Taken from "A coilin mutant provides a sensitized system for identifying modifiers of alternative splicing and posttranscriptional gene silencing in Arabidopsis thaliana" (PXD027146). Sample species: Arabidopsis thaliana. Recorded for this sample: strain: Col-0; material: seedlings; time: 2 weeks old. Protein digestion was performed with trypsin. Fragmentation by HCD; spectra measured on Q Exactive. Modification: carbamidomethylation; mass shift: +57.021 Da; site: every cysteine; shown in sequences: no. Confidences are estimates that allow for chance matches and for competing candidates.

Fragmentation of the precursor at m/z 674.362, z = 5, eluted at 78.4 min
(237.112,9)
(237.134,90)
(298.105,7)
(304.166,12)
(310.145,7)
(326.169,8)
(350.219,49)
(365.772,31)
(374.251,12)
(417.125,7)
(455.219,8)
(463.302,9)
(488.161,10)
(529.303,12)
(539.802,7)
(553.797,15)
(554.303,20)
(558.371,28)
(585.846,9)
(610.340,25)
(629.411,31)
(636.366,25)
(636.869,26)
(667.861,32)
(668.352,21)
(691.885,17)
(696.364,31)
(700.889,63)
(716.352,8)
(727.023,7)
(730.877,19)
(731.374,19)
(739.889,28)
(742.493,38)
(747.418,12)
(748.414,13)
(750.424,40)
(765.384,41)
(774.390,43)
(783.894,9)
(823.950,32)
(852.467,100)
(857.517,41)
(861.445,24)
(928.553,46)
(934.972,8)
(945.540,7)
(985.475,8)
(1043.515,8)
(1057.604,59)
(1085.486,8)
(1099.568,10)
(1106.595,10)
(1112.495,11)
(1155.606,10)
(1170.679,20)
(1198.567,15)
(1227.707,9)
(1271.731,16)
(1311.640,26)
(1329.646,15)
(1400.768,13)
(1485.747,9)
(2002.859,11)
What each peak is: 237.13 b2, 304.17 internal VGF, 350.22 b3, 374.25 y3, 463.30 b4, 529.30 y10(2+), 553.80 b10(2+), 554.30 b10(2+)+i, 558.37 y5, 585.85 y11(2+), 610.34 b11(2+), 629.41 y6, 636.37 y12(2+), 636.87 y12(2+)+i, 667.86 b12(2+), 691.89 y13-H2O(2+), 696.36 b13(2+), 700.89 y13(2+), 730.88 b14-H2O(2+), 731.37 b14-NH3(2+), 739.89 b14(2+), 742.49 y7, 750.42 y14(2+), 774.39 b15-H2O(2+), 823.95 y15(2+), 852.47 y16(2+), 857.52 y8, 861.45 b17(2+), 928.55 y9, 934.97 b18(2+), 1057.60 y10, 1099.57 b21(2+), 1106.60 b10, 1170.68 y11, 1271.73 y12, 1400.77 y13
ID: VHILTDGRDVLDGSSVGFVETLEADLAALRAK
Confidence: almost certain, 99%
PTMs: none | Formula: C147H243N41O49 | Matched intensity: 76% | Protein: Probable 2,3-bisphosphoglycerate-independent phosphoglycerate mutase 2 (PGM2, Q9M9K1) | Location: 164-195 | Species: Arabidopsis thaliana | Residues the ladder does not order: V1-H2, T5-V10, S15-V16, A28-L29, R30-K32